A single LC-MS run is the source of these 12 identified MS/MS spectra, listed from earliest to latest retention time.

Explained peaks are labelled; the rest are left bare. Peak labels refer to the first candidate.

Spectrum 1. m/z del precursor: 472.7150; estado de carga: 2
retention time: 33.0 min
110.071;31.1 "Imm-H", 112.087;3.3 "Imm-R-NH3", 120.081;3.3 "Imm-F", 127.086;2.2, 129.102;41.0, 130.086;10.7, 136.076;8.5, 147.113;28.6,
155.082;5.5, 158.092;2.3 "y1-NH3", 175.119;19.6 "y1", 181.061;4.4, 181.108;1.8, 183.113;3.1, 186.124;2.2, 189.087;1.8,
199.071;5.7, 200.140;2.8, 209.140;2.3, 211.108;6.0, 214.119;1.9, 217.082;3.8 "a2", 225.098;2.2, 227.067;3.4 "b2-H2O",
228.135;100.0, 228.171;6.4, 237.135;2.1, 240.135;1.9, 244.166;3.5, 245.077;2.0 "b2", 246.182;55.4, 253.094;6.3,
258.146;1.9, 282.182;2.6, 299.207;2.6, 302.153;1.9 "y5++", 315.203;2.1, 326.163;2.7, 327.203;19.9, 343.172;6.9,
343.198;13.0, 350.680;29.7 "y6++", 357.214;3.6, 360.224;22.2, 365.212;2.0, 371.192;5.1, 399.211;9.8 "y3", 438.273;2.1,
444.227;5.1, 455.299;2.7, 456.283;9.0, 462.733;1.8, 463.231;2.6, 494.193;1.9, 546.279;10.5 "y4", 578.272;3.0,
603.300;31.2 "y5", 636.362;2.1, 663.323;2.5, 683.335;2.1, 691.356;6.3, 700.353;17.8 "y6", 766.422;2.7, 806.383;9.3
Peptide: EDPGFSHR
Confidence: 0.98
Molecular formula: C40H57N13O14
Error: +0.7 ppm
Intensity explained: 28%
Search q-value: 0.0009
Measured neutral mass: 943.415 Da

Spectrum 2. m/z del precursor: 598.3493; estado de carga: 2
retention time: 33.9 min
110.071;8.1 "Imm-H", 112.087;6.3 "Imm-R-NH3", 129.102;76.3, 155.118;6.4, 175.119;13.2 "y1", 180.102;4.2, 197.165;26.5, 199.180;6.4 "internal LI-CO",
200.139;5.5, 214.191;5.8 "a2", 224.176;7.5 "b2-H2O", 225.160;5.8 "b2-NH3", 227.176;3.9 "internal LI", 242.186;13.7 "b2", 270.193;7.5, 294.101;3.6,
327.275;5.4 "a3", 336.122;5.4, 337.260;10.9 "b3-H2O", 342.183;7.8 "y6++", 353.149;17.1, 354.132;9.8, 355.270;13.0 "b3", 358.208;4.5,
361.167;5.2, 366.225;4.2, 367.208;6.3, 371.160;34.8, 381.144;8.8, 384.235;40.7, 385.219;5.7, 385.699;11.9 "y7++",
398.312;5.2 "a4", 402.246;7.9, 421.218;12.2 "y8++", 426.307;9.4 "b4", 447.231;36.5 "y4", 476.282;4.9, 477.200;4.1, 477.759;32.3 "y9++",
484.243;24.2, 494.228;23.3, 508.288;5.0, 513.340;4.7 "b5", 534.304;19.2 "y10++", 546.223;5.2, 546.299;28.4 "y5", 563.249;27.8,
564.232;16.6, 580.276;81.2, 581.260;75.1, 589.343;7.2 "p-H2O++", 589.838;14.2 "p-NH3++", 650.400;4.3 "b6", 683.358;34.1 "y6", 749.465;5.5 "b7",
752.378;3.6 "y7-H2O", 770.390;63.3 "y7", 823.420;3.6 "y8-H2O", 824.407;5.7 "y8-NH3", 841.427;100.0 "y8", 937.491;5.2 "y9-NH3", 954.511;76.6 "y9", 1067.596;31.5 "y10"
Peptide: KLIASHVGTNR
Confidence: 0.99
Molecular formula: C51H90N18O15
Error: +0.6 ppm
Intensity explained: 53%
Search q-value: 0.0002
Measured neutral mass: 1194.684 Da

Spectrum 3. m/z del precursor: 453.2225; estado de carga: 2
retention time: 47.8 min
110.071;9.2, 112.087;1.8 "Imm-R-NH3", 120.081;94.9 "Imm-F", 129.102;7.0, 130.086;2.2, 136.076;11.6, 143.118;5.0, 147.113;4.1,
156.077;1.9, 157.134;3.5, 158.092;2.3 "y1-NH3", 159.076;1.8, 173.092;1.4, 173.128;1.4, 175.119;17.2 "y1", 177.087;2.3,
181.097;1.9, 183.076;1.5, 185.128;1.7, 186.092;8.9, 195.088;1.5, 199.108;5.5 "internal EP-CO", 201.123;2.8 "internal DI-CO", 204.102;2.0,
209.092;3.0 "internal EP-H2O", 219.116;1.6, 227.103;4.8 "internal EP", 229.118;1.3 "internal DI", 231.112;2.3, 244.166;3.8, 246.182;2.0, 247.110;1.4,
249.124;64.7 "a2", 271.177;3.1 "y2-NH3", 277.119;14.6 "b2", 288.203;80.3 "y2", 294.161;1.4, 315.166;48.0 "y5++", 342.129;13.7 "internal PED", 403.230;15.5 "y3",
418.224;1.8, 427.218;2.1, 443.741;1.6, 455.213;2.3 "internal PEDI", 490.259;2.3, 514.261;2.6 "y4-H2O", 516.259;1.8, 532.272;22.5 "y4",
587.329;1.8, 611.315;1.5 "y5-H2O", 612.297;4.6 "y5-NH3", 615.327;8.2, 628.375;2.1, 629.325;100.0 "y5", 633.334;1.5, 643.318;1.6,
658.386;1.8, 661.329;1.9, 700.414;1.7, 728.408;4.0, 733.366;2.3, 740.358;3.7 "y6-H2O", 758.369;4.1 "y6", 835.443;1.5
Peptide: FEPEDIR
Confidence: 0.99
Molecular formula: C40H60N10O14
Error: +1.5 ppm
Intensity explained: 81%
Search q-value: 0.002
Measured neutral mass: 904.430 Da

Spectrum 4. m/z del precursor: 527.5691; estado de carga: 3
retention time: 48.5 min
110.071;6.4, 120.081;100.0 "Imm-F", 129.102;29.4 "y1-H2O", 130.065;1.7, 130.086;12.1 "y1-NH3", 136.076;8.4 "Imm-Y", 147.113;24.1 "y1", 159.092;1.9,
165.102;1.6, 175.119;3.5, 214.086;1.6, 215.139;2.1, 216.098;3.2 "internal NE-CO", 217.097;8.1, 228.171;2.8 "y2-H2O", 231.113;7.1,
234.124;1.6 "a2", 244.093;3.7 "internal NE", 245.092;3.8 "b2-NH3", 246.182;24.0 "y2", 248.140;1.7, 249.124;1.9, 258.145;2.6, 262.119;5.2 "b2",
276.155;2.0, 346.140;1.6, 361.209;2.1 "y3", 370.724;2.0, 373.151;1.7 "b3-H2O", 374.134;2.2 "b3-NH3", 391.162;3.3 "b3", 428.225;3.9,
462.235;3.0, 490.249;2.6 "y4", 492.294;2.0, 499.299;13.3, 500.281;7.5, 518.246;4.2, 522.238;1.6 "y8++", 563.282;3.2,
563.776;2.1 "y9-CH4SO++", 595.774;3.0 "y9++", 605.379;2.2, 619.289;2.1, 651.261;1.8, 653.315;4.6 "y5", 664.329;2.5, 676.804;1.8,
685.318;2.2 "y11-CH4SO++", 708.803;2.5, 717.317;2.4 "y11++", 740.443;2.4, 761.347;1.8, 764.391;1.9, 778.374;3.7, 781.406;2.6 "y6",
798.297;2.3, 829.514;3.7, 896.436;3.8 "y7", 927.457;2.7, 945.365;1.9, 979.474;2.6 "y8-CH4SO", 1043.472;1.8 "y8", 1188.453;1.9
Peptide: FNEFM(+15.99)DKYEDVK
Confidence: 0.99
Molecular formula: C71H101N15O24S
Error: -0.6 ppm
Intensity explained: 68%
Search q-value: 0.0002
Measured neutral mass: 1579.685 Da

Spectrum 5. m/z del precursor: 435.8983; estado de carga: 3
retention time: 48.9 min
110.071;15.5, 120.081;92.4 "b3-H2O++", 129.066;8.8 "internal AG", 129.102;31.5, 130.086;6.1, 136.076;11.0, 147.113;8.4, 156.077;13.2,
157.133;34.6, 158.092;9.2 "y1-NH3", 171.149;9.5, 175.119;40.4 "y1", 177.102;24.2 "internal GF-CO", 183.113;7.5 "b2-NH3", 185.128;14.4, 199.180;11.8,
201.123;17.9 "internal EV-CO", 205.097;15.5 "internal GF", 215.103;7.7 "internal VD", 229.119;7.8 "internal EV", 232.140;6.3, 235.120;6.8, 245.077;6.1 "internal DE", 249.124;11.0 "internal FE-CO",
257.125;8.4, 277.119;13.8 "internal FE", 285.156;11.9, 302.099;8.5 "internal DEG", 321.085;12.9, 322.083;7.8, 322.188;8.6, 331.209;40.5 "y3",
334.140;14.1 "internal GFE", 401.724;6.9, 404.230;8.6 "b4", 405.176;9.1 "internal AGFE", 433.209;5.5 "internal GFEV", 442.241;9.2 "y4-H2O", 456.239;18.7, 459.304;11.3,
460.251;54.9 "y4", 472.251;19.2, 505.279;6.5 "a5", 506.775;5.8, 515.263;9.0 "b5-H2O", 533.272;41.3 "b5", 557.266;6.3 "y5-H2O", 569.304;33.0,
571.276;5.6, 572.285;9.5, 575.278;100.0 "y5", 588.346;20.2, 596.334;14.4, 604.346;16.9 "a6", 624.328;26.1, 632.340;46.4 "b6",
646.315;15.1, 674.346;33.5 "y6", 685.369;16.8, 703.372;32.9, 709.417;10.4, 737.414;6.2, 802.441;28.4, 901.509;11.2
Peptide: KAGFEVVDEGVR
Confidence: 0.99
Molecular formula: C57H92N16O19
Error: +0.5 ppm
Intensity explained: 57%
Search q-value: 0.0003
Measured neutral mass: 1304.673 Da

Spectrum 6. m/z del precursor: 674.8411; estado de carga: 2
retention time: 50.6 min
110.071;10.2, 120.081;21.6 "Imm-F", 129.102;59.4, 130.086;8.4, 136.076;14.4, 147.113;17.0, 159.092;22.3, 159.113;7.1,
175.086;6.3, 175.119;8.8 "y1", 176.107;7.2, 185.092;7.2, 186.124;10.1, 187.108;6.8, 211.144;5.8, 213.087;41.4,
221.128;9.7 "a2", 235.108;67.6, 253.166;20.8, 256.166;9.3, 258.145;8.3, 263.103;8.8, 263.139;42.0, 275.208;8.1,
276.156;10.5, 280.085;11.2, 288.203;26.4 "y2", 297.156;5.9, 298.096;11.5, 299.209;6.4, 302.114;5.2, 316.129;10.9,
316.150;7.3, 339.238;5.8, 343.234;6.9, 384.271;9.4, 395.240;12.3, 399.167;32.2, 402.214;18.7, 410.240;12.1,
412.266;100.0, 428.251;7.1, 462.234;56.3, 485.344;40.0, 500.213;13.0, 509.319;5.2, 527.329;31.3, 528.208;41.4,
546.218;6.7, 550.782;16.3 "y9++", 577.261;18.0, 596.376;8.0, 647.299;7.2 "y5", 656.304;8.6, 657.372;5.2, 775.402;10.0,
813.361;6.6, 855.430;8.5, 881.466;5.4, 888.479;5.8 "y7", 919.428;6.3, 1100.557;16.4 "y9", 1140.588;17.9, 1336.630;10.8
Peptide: FTPDLKDEDIR
Confidence: 0.90
Molecular formula: C59H93N15O21
Error: +0.4 ppm
Intensity explained: 10%
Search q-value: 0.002
Measured neutral mass: 1347.668 Da

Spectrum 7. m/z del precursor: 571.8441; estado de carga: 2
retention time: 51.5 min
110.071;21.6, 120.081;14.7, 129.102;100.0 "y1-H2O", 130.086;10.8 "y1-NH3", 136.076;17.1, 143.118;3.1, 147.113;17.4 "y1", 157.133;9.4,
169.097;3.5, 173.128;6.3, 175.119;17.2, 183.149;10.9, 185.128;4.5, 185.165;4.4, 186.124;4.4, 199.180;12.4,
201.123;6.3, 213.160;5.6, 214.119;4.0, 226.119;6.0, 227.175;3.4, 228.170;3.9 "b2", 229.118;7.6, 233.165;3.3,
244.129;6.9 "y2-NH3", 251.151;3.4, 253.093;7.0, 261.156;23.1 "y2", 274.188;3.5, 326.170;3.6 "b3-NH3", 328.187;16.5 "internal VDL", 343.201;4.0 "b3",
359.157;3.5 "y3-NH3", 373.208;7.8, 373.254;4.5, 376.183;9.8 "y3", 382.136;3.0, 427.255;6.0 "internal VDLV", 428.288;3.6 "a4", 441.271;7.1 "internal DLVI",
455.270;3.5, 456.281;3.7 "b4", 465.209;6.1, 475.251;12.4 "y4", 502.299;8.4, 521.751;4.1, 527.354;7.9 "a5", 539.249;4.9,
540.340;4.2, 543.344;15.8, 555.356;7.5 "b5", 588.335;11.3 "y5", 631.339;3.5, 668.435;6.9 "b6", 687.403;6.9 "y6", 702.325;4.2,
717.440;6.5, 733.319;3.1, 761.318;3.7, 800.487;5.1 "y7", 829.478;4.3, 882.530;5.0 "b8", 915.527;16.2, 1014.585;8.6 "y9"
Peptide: KVDLVIVDNK
Confidence: 0.99
Molecular formula: C51H91N13O16
Error: +2.6 ppm
Intensity explained: 51%
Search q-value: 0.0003
Measured neutral mass: 1141.674 Da

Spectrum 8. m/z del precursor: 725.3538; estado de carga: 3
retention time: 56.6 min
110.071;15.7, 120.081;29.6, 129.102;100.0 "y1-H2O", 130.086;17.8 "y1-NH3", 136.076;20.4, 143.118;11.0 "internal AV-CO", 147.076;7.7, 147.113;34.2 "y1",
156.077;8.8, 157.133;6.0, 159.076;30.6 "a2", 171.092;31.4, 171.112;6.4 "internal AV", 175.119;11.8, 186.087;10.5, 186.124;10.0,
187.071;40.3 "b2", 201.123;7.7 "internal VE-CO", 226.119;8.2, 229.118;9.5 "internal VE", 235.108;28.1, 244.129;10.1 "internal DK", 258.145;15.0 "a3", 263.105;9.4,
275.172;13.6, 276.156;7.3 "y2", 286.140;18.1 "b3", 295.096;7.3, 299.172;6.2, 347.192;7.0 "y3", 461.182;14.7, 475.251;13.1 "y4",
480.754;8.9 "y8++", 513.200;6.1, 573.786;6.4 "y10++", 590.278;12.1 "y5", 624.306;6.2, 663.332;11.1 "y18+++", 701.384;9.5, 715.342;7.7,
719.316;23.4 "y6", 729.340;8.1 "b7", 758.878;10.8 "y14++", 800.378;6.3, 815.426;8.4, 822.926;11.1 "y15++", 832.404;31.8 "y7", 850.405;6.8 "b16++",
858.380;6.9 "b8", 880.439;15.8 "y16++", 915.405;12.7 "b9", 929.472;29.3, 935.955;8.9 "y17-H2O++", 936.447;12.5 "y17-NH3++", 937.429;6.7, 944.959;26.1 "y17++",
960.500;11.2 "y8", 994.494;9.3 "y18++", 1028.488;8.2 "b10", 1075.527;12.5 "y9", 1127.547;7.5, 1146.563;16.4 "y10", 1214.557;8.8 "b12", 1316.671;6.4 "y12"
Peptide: DAVEDKAEGIADKLEDQAEK
Confidence: 0.99
Molecular formula: C90H148N24O38
Error: +0.4 ppm
Intensity explained: 65%
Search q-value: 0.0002
Measured neutral mass: 2173.040 Da

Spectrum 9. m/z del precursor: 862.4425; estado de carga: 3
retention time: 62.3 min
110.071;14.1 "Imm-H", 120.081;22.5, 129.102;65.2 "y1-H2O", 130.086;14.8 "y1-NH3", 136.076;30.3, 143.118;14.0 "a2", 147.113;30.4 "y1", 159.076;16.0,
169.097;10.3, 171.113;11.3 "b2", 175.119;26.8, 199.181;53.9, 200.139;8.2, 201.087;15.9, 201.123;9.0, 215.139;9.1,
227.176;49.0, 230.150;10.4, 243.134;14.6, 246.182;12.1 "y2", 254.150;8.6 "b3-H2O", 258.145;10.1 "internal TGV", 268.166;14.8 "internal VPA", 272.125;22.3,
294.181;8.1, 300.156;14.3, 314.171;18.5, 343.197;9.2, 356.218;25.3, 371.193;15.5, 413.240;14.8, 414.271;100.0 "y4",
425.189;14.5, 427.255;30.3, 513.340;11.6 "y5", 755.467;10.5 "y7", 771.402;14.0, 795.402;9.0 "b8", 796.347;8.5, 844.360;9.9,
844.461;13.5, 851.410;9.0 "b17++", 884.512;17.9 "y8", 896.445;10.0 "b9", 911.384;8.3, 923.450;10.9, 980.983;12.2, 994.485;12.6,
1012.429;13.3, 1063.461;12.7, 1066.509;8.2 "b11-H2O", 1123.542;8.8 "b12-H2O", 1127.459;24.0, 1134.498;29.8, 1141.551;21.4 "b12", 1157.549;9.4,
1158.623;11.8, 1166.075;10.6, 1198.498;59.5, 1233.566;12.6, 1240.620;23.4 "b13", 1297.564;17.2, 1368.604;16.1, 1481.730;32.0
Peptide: AVTVTHADTSTGVM(+15.99)SNLEELVPAVK
Confidence: 0.90
Molecular formula: C110H185N29O40S
Error: +0.1 ppm
Intensity explained: 35%
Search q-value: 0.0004
Measured neutral mass: 2584.306 Da

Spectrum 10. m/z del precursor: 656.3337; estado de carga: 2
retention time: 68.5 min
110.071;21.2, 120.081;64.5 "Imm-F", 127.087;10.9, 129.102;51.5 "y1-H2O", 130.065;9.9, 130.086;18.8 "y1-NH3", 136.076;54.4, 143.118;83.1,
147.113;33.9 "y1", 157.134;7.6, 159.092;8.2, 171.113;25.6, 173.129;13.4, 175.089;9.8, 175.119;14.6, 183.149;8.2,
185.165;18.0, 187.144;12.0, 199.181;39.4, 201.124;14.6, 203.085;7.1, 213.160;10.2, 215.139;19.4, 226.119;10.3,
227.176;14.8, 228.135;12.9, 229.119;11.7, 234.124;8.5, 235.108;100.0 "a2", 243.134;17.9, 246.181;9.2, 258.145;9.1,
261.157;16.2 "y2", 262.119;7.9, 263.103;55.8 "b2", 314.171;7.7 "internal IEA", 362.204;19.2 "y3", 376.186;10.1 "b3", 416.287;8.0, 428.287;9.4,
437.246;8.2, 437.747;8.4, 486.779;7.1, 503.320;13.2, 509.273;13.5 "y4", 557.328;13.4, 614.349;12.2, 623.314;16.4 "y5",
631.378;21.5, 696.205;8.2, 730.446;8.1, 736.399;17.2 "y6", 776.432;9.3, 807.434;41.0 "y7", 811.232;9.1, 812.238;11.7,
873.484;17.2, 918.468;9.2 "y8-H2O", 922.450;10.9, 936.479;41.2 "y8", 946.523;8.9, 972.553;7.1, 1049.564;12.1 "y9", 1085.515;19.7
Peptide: DFIEALNFTNK
Confidence: 0.99
Molecular formula: C60H90N14O19
Error: +1.7 ppm
Intensity explained: 43%
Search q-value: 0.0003
Measured neutral mass: 1310.653 Da

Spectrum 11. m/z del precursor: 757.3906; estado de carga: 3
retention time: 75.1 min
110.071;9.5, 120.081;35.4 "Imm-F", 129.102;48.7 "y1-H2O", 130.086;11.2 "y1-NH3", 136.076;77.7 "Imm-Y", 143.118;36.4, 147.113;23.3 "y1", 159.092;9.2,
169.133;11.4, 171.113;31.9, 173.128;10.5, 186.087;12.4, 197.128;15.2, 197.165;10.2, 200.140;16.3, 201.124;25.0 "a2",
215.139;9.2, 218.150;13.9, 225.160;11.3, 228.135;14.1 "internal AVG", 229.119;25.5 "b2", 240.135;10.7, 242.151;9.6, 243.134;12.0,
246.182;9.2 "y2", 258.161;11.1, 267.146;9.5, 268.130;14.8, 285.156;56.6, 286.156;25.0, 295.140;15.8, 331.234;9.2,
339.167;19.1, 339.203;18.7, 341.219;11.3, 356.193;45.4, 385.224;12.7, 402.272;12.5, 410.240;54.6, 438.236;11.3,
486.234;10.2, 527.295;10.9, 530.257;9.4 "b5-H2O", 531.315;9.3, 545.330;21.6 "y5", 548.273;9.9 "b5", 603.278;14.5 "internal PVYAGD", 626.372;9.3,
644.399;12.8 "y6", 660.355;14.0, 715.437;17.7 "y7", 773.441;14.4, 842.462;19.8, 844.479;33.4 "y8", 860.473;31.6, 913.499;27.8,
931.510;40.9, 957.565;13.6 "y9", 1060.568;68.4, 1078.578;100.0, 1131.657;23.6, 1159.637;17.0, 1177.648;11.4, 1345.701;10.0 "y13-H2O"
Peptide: VEFTAPVYAGDYIEAVGEIVK
Confidence: 0.90
Molecular formula: C106H160N22O33
Error: -0.8 ppm
Intensity explained: 30%
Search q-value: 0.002
Measured neutral mass: 2269.150 Da

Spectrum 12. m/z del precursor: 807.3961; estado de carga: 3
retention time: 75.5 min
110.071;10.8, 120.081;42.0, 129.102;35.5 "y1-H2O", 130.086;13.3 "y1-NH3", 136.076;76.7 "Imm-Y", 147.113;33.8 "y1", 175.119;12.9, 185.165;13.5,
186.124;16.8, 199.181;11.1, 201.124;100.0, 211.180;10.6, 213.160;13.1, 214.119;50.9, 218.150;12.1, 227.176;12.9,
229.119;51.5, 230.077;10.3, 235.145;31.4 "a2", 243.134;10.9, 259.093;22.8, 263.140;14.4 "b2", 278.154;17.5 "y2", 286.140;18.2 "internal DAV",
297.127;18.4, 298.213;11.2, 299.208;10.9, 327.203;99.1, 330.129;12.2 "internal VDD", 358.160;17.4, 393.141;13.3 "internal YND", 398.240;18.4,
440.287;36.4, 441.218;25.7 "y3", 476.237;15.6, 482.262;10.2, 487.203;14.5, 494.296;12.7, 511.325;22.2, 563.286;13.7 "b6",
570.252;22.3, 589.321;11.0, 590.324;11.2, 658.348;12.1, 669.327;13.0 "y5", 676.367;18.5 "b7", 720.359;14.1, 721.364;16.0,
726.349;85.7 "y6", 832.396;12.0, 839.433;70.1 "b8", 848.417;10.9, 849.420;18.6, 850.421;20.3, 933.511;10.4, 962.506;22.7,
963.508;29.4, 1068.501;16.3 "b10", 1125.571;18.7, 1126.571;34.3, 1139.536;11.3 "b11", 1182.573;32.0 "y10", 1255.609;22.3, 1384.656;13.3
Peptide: YVGTAALYNDAVDDILGVEYMK
Confidence: 0.99
Molecular formula: C109H166N24O36S
Error: +2.0 ppm
Intensity explained: 36%
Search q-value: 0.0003
Measured neutral mass: 2419.166 Da
Likely interfering peptide: DLEEYLQMLEEAK, charge 2, m/z 805.89; its peaks: y2 218.150, b2 229.119, b3 358.160, y4 476.237, b4 487.203, y5 589.321, y6 720.359, y7 848.417

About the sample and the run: Proteolysis: trypsin. Which instrument and fragmentation? Orbitrap Exploris 480 and HCD.